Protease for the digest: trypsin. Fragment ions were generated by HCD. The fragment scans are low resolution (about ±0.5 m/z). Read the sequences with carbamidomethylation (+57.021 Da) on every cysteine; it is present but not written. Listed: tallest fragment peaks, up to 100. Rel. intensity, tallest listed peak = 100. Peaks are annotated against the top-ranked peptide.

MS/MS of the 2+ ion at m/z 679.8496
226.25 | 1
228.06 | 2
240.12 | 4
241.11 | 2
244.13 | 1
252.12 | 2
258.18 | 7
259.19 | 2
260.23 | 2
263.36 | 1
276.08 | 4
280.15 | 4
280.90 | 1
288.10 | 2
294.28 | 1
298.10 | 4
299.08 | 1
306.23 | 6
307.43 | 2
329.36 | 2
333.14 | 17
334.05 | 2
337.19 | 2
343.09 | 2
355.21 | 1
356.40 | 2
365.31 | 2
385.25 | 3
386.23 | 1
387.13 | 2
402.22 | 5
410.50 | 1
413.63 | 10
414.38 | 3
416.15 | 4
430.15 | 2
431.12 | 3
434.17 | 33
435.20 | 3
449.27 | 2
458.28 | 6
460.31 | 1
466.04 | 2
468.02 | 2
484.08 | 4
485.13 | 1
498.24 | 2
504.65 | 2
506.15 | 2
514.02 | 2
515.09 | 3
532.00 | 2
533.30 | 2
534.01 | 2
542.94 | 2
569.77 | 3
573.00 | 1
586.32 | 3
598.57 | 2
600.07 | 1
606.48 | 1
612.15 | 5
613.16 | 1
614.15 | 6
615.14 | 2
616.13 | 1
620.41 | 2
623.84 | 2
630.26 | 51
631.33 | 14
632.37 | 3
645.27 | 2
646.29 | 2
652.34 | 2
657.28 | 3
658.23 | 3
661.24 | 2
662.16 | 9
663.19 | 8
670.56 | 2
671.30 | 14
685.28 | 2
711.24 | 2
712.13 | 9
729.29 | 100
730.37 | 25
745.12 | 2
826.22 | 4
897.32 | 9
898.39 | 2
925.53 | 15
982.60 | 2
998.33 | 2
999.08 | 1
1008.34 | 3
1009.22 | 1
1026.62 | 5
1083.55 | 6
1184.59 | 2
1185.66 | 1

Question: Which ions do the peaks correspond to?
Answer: b2 = 228.06 | y2-H2O = 258.18 | y2 = 276.08 | y3 = 333.14 | b8 2+ or y8-H2O 2+ = 413.63 | y4-H2O = 416.15 | y4 = 434.17 | y4 M+1 = 435.20 | b4 = 458.28 | b5-NH3 = 498.24 | y5 = 533.30 | a6 = 586.32 | b6 = 614.15 | b6 M+1 = 615.14 | y6 = 630.26 | y6 M+1 = 631.33 | b7-H2O = 711.24 | b7 = 729.29 | b7 M+1 = 730.37 | b9 = 925.53 | b10 = 1026.62 | b11 = 1083.55

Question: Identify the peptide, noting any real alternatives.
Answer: RATEGVDPVTGEK
Match confidence: 0.99